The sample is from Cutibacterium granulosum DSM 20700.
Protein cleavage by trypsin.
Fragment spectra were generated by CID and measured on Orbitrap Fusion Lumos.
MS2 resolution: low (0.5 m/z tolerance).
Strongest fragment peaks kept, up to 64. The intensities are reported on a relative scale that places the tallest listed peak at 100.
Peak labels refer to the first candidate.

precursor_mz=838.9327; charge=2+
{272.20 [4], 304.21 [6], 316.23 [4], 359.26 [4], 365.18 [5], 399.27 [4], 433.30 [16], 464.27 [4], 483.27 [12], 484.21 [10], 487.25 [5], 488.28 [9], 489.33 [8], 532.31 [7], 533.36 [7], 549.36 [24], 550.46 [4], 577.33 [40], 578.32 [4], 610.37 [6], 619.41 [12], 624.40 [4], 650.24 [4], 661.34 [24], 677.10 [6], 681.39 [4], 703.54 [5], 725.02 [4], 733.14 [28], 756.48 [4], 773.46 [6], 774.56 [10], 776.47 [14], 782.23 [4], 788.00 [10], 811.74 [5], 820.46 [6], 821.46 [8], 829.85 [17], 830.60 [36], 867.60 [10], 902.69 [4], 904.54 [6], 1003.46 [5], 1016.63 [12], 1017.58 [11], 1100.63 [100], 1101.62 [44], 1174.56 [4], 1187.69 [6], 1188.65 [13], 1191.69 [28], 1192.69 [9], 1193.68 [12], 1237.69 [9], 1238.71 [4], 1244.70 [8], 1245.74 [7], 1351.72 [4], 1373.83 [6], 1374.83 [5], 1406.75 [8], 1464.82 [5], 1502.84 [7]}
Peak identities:
304.21	y2 +ER
433.30	y3 +E
661.34	y5 +LD
776.47	y6 +D
904.54	y7 +Q
1003.46	y8 +V
1100.63	y9 +P
1237.69	y10 +H
619.41	y10(2+)
1351.72	y11 +N
1464.82	y12 +L
733.14	y12(2+)
577.33	b5
1016.63	b9
1244.70	b11 +LD
1373.83	b12 +E
1502.84	b13 +E
756.48	b7-NH3
549.36	a5
829.85	parent-H2O(2+)
578.32	b5+i
1101.62	y9+i
1238.71	y10+i
1245.74	b11+i
1374.83	b12+i
Interpretation: IVLNHPVQDLDEER
Confidence in the match: very high
Next best: -
Cleavages seen: 11 of 13; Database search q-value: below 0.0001; Stretches of unproven order: I1-V2, L10-D11